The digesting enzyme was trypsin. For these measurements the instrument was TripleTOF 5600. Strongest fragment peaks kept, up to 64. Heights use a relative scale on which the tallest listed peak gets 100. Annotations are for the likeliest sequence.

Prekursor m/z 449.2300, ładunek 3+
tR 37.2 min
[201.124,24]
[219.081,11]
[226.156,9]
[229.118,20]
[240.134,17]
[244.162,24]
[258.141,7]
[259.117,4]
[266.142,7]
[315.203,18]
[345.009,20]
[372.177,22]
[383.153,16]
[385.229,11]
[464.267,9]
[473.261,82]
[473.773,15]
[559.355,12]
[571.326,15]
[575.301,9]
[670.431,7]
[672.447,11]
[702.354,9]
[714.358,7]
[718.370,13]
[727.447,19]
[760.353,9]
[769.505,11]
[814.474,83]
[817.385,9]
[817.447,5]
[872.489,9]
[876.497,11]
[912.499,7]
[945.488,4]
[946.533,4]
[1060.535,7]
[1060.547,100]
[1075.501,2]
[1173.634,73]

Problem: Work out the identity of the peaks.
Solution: 244.162 -> y2, 315.203 -> y3, 670.431 -> y6, 727.447 -> y7, 814.474 -> y8, 473.261 -> y9^2+, 1060.547 -> y10, 1173.634 -> y11, 226.156 -> y2-H2O, 464.267 -> y9-H2O^2+, 383.153 -> b4-H2O, 258.141 -> a3, 201.124 -> DL-CO internal, 219.081 -> MS internal, 229.118 -> DL internal

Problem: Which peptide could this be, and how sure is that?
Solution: GDLDMSGNLKAPK (99%)

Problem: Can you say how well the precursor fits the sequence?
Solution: Calculation gives m/z 449.2309, hence an error of -1.9 ppm.

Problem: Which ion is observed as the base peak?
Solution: Assignment for m/z 1060.547: y10, i.e. the last 10 residues (DMSGNLKAPK), charge 1+.

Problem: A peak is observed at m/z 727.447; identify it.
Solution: The identity of the m/z 727.447 peak is y7: the last 7 residues (GNLKAPK), charge 1+.

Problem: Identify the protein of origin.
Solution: Neuroblast differentiation-associated protein AHNAK (A0A8K9V2J3), residues 233 to 245 (shared; other genes: 1).